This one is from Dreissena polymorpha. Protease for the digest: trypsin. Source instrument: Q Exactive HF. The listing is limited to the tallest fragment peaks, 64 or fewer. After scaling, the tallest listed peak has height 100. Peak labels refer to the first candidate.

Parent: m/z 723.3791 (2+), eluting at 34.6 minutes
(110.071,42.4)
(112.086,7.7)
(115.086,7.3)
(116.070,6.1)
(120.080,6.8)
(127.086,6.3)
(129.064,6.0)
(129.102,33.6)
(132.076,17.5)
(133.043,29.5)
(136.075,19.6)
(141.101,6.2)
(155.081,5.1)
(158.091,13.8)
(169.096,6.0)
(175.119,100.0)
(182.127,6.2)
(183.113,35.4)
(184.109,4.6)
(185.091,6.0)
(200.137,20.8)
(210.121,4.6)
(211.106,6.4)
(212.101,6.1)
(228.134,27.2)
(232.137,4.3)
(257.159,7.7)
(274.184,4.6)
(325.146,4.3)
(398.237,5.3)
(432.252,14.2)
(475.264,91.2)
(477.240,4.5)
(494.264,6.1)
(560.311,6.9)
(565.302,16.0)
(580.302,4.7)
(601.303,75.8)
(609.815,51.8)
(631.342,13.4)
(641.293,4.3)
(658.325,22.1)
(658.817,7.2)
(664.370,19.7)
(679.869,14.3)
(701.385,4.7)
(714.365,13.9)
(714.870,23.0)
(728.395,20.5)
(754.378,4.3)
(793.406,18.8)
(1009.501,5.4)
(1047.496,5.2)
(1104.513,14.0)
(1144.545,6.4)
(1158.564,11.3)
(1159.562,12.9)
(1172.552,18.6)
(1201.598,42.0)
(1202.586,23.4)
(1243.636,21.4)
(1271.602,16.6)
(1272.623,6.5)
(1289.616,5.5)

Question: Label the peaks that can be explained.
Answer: 175.119 y1 | 274.184 y2 | 494.264 y4 | 565.302 y5 | 664.370 y6 | 793.406 y7 | 475.264 y8++ | 609.815 y11++ | 228.134 b2 | 1009.501 b10 | 1172.552 b11 | 1271.602 b12 | 158.091 y1-NH3 | 257.159 y2-NH3 | 477.240 y4-NH3 | 1047.496 y9-NH3 | 1104.513 y10-NH3 | 1201.598 y11-NH3 | 601.303 y11-NH3++ | 658.325 y12-NH3++ | 210.121 b2-H2O | 211.106 b2-NH3 | 200.137 a2 | 1243.636 a12 | 714.365 prec-H2O++ | 714.870 prec-NH3++ | 127.086 PG-CO internal | 129.064 AG internal | 155.081 PG internal | 212.101 NP internal | 112.086 imm. R-NH3 | 136.075 imm. Y

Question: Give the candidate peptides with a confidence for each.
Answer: INPGDREVAGYVR
Assignment confidence: 0.99

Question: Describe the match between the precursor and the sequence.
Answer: Referenced to the computed m/z of 723.3784, the error is +0.9 ppm.

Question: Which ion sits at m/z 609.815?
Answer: You are looking at y11++ at m/z 609.815, which corresponds to the last 11 residues (PGDREVAGYVR), charge 2+.